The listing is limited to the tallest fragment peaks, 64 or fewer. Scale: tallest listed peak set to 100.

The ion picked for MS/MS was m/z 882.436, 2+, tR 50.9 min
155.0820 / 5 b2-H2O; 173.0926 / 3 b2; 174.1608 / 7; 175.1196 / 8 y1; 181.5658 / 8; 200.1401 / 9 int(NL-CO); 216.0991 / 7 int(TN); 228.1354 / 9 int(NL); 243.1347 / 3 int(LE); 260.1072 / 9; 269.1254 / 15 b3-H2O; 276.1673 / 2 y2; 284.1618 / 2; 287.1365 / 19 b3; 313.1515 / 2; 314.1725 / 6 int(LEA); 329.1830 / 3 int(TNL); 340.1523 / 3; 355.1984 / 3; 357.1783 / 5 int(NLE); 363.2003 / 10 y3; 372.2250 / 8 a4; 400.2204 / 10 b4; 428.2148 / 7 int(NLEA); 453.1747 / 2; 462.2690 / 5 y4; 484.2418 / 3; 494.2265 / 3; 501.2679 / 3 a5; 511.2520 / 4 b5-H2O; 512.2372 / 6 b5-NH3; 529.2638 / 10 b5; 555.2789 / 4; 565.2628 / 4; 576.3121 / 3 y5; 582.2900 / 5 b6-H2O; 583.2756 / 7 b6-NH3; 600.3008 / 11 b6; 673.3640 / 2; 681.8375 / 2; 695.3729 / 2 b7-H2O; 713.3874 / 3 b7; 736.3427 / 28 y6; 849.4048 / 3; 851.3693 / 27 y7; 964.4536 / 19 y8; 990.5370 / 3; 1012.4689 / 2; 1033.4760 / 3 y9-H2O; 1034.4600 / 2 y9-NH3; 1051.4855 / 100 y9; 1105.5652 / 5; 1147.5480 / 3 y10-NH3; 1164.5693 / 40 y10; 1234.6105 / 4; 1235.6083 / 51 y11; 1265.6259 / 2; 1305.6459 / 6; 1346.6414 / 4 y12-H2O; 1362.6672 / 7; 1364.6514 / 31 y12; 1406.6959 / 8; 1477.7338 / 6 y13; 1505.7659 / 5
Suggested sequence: ATNLEAISIDC(cam)NVSTR
Est. probability: 0.99
Modified residues: carbamidomethylation on C11; Molecular formula: C71H122N22O28S; Calculated monoisotopic mass: 1762.8520 Da; Explained intensity: 83%; Bond coverage: 14 of 15; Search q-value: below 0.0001; Source protein: Pro-apoptotic serine protease NMA111 (NMA111, P53920); Protein positions: 686-701; Precursor neutral mass: 1762.857 Da; Order not fixed by the main ion series: A1-T2

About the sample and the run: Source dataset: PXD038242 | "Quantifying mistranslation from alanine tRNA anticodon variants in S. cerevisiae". Sample species: Saccharomyces cerevisiae. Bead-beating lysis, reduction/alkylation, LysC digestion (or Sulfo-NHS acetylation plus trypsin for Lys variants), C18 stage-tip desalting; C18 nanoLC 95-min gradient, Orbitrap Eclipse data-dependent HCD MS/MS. Sample details: material: cells; medium: medium lacking leucine and uracil. Proteins were subjected to digestion with trypsin. The spectra come from Orbitrap Eclipse, and fragmentation was by HCD.